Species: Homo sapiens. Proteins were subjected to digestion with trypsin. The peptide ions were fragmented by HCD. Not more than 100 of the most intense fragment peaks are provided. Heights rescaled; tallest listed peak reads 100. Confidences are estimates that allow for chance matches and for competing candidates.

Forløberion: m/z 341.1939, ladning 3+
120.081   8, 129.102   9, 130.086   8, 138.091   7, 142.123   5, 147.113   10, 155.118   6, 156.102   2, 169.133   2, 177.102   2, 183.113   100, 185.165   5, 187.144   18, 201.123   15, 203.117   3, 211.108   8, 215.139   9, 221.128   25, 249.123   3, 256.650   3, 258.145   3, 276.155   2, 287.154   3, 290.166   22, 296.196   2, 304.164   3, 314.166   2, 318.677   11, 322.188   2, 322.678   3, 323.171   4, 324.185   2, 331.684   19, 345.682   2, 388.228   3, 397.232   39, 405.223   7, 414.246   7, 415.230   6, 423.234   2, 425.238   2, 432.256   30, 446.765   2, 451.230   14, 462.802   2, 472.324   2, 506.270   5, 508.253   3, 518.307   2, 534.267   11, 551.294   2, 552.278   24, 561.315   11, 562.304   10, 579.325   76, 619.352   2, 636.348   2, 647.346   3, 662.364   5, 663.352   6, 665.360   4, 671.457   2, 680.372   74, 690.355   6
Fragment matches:
147.11 y1
276.16 y2
432.26 y3
579.33 y4
290.17 y4^2+
680.37 y5
397.23 y6^2+
446.77 y7^2+
129.10 y1-H2O
130.09 y1-NH3
258.15 y2-H2O
414.25 y3-H2O
415.23 y3-NH3
561.32 y4-H2O
662.36 y5-H2O
663.35 y5-NH3
331.68 y5-H2O^2+
388.23 y6-H2O^2+
211.11 b2-H2O
425.24 b4-H2O
201.12 a2
187.14 int(IT-CO)
215.14 int(IT)
221.13 int(TF-CO)
249.12 int(TF)
405.22 int(TFR)
518.31 int(ITFR)
534.27 int(TFRE)
120.08 imm F
Proposed peptide: EVITFREK
Reliability: 99%
PTMs: none | Protein's organism: Homo sapiens | Observed mass: 1020.560 Da | Residues the ladder does not order: none